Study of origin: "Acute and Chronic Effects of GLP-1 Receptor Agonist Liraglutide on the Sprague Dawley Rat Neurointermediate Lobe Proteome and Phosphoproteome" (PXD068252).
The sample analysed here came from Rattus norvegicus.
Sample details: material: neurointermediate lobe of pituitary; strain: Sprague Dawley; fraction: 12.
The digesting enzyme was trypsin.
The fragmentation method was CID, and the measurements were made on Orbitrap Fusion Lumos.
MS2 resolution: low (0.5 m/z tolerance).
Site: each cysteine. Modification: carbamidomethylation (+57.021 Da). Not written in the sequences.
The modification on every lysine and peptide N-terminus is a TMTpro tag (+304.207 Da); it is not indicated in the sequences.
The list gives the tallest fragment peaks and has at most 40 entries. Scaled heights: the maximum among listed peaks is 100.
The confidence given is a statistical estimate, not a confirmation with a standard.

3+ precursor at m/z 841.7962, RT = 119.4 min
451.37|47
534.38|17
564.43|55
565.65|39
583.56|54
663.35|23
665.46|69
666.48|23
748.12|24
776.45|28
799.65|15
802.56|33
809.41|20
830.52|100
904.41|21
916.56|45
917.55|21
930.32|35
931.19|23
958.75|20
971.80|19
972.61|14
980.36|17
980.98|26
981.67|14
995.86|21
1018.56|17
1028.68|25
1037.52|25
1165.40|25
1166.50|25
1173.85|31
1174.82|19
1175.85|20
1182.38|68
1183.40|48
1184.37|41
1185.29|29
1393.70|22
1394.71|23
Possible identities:
1. NDEIQNFIDTLNHTLK, 99%
Modified residues: only the fixed ones
Bond coverage: 12 of 15
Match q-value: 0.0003
Measured neutral mass: 2522.367 Da
Assigned peaks:
- y3, 665.46
- y2, 564.43
- y12³⁺ or b7²⁺, 583.56
- y1, 451.37
- y5, 916.56
- b13²⁺, 930.32
- y4, 802.56
- b4, 776.45
- b14²⁺, 980.98
- b15²⁺, 1037.52
- b10²⁺, 748.12
- b3, 663.35
- y3 iso1, 666.48
- b9 iso1, 1394.71
- b9, 1393.70
- y14²⁺, 995.86
- b5, 904.41
- y5 iso1, 917.55
- b2, 534.38
- b6, 1018.56